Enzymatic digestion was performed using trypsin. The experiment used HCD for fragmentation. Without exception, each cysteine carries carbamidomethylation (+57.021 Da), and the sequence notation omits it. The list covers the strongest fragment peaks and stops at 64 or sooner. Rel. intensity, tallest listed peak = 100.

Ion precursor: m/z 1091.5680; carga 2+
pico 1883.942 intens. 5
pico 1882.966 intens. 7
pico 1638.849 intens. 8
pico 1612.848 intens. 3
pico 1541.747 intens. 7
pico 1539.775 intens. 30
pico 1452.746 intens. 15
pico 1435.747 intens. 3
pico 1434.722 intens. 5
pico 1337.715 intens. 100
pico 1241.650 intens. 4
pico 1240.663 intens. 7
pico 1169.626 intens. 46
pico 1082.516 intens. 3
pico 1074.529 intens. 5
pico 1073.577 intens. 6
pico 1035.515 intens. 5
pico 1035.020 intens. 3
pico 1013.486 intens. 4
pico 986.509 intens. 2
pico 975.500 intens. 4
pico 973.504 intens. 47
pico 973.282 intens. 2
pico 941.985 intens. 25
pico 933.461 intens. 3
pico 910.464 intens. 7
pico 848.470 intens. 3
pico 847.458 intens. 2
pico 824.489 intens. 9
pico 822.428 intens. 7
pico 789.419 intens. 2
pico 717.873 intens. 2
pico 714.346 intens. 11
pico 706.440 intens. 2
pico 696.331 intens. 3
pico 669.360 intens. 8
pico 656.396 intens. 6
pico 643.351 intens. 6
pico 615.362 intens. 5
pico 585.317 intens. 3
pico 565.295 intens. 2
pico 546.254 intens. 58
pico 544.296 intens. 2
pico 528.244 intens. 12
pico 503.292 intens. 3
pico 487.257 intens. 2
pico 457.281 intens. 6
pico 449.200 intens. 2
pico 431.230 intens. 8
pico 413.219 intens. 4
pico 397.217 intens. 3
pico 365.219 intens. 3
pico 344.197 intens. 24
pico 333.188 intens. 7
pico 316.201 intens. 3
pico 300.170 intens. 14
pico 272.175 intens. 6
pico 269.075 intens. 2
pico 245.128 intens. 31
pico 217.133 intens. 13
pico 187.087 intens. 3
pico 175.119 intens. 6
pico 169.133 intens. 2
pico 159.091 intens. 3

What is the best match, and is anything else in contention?
LWPFVSDPAPVPSSQAAVSAR, probability 0.99

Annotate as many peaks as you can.
y1 +R: 175.119
y3 +SA: 333.188
y5 +AV: 503.292
y8 +SQA: 789.419
y10 +PS: 973.504
y10++: 487.257
y12 +PV: 1169.626
y12++: 585.317
y13 +A: 1240.663
y14 +P: 1337.715
y14++: 669.360
y15 +D: 1452.746
y16 +S: 1539.775
y17 +V: 1638.849
y19 +PF: 1882.966
y19++: 941.985
y20++ +W: 1035.020
b2 +LW: 300.170
b4 +PF: 544.296
y15-H2O: 1434.722
y15-H2O++: 717.873
a2: 272.175
int(PF-CO): 217.133
int(PF): 245.128
int(PFV): 344.197
int(PAPV): 365.219
int(PFVS): 431.230
int(FVSD): 449.200
int(PFVSD): 546.254
imm. W: 159.091
y20++ 13C: 1035.515